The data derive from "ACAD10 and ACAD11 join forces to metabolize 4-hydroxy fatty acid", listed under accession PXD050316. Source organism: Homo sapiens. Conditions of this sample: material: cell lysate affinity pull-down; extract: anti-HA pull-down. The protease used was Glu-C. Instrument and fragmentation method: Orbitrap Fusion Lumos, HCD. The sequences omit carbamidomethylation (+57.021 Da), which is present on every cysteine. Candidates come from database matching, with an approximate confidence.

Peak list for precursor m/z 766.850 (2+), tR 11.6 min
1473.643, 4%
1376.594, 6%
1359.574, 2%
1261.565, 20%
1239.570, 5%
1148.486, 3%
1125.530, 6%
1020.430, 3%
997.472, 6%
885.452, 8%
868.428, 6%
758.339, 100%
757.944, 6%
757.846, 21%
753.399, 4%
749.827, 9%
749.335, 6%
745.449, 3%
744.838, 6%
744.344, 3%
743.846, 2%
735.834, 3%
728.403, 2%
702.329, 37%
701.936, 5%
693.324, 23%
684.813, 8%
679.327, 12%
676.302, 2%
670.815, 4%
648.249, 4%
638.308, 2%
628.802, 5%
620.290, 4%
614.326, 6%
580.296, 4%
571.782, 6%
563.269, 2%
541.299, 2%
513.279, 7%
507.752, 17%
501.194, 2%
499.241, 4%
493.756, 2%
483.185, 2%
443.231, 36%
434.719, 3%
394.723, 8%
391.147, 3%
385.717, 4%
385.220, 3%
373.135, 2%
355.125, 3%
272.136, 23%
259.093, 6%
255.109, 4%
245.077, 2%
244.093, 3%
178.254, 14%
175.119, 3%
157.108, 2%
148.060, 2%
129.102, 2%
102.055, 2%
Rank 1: RDLQTRDEQNEE (confidence 0.99)
Molecular formula: C59H97N21O27 | Theoretical neutral mass: 1531.6863 Da | Matched intensity: 72% | Bond coverage: 11 of 11 | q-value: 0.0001 | Protein match: Myosin-10 (MYH10, P35580) | Protein positions: 1578-1589 | Organism: Homo sapiens | Neutral mass: 1531.685 Da | Residues whose order the peaks leave open: none
Annotation:
- imm. E, 102.055
- y1+, 148.060
- int(NE), 244.093
- int(DE), 245.077
- b2-NH3+, 255.109
- y2-H2O+, 259.093
- b2+, 272.136
- y3-H2O+, 373.135
- b3+, 385.220
- b6++, 385.717
- y3+, 391.147
- b7-NH3++, 434.719
- b7++, 443.231
- b8-NH3++, 499.241
- y4-H2O+, 501.194
- b8++, 507.752
- b4+, 513.279
- b9-NH3++, 563.269
- b9++, 571.782
- b5+, 614.326
- b10-NH3++, 620.290
- b10++, 628.802
- y5+, 648.249
- b11-NH3++, 684.813
- b11++, 693.324
- b6-NH3+, 753.399
- precursor-H2O++, 757.846
- precursor-NH3++, 758.339
- b7-NH3+, 868.428
- b7+, 885.452
- b8-NH3+, 997.472
- y8+, 1020.430
- b9-NH3+, 1125.530
- y9+, 1148.486
- b10-NH3+, 1239.570
- y10+, 1261.565
- y11-NH3+, 1359.574
- y11+, 1376.594